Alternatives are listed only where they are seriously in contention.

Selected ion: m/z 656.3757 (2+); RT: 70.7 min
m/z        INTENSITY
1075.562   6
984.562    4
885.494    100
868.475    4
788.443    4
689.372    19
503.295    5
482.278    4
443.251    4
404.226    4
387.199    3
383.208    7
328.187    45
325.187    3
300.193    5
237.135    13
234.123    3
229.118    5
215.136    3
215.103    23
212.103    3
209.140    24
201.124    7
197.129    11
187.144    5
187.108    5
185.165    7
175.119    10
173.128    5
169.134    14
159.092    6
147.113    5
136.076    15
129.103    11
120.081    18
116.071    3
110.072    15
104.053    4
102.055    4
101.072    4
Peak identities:
175.12  y1
404.23  y3
503.30  y4
689.37  y5
788.44  y6
885.49  y7
443.25  y7^2
984.56  y8
215.10  b2
328.19  b3
387.20  y3-17
868.48  y7-17
187.11  a2
300.19  a3
169.13  int. VP-28
173.13  int. VT-28
197.13  int. VP
201.12  int. VT
229.12  int. DL
383.21  int. PVW
482.28  int. VPVW
101.07  imm. Q
159.09  imm. W
Best hit: VDLVPVWVTQR
How sure: 0.99
Next best: nothing close
Calculated monoisotopic mass: 1310.7347 Da
Intensity explained: 68%
Bonds covered: 8 of 10
Protein's organism: Drosophila melanogaster

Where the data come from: organism=Drosophila melanogaster. Protein cleavage by trypsin. Instrument and fragmentation method: Q Exactive, HCD.